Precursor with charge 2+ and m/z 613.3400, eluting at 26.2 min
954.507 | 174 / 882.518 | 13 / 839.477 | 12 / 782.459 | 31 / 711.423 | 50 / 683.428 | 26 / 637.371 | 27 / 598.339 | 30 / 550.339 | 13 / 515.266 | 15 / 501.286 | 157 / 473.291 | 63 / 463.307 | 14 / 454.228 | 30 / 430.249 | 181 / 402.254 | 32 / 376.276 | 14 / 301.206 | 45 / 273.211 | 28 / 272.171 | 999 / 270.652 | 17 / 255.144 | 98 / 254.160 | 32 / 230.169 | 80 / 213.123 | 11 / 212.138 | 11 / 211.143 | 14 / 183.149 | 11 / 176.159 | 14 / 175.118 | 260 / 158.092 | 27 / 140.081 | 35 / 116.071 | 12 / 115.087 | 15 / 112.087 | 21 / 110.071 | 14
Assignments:
- y2, 272.171
- y1, 175.118
- b2, 430.249
- b8, 954.507
- b3, 501.286
- y2-17, 255.144
- cleaved tag, 230.169
- a3, 473.291
- b5, 711.423
- b1, 301.206
- a2, 402.254
- y2-18, 254.160
- b6, 782.459
- internal-PLAGD, 454.228
- b4, 598.339
- a1, 273.211
- y1-17, 158.092
- a5, 683.428
- immonium R-17, 112.087
- internal-PL, 211.143
- b7, 839.477
- internal-PL-28, 183.149
Candidate: (tmt)-AEAPLAGDPR, 0.99
PTMs: a TMT 6/10/11-plex tag on the N-terminus; Monoisotopic mass: 1224.6665 Da; Precursor error: -0.9 ppm; Matched intensity: 91%; Protein match: Sphingosine-1-phosphate phosphatase 1 (SGPP1, Q9BX95); Position in protein: 45-54; Taxon: Homo sapiens

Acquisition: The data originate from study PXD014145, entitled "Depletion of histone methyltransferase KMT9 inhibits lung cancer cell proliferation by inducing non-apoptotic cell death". Organism: Homo sapiens. Sample details: strain: A549; material: cells; time: 3 days after transfection; medium: DMEM with 10% fetal calf serum; mixed conditions: siControl and siKMT9alpha knock-down, 4 replicates each. Proteins were subjected to digestion with trypsin. Fragmentation by HCD; spectra measured on Q Exactive.